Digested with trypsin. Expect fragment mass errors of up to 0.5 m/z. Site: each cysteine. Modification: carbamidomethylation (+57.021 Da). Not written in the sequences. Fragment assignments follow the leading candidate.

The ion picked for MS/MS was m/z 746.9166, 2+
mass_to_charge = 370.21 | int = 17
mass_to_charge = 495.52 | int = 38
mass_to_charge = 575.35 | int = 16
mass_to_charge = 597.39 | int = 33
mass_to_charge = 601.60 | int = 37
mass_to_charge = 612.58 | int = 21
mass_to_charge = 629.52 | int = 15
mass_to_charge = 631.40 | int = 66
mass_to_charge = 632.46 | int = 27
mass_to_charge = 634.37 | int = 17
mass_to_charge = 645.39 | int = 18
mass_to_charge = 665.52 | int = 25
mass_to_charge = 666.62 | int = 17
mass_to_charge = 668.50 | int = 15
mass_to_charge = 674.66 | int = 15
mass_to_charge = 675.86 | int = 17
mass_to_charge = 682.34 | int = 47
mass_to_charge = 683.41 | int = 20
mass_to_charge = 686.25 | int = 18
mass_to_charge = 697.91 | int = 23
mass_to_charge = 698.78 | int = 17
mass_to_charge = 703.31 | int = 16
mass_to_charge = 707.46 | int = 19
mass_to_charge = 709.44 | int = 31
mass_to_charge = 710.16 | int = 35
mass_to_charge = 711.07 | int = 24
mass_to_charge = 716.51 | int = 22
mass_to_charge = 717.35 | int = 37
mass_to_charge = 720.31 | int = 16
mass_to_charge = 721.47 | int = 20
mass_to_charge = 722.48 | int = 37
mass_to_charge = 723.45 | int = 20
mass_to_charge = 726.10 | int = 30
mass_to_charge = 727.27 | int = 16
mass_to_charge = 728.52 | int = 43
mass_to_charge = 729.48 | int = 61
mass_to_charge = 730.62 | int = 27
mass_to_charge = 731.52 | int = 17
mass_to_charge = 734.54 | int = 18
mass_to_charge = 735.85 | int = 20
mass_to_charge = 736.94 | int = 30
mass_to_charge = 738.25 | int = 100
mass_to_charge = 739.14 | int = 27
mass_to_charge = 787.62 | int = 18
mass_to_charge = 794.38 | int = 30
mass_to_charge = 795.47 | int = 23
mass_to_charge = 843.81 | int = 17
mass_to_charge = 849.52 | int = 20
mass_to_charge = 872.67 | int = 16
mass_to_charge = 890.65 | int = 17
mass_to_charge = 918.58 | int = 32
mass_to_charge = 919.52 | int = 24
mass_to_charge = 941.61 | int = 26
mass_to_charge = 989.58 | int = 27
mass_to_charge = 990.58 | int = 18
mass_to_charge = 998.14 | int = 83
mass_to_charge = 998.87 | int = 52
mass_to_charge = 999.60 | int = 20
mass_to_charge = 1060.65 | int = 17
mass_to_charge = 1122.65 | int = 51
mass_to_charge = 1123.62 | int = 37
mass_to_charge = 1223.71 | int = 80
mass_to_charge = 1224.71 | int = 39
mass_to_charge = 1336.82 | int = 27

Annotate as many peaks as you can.
precursor-H2O^2+ = 738.25; y14 = 1223.71; b14^2+ = 631.40; y11 = 998.87; y14 isotope = 1224.71; b5 or b10^2+ = 495.52; b9 = 918.58; b10 = 989.58; y15 = 1336.82; y14^2+ = 612.58; y9 = 787.62; b10 isotope = 990.58; b11 = 1060.65; y7 or b6-NH3 = 575.35; y8 = 674.66

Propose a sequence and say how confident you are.
RIPGAPNLVAASGGGR (near certain, 99%)

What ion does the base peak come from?
The annotation at m/z 738.25 is precursor-H2O^2+, which stands for the whole peptide after loss of water.

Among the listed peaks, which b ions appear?
b9, b10, b11 and b14.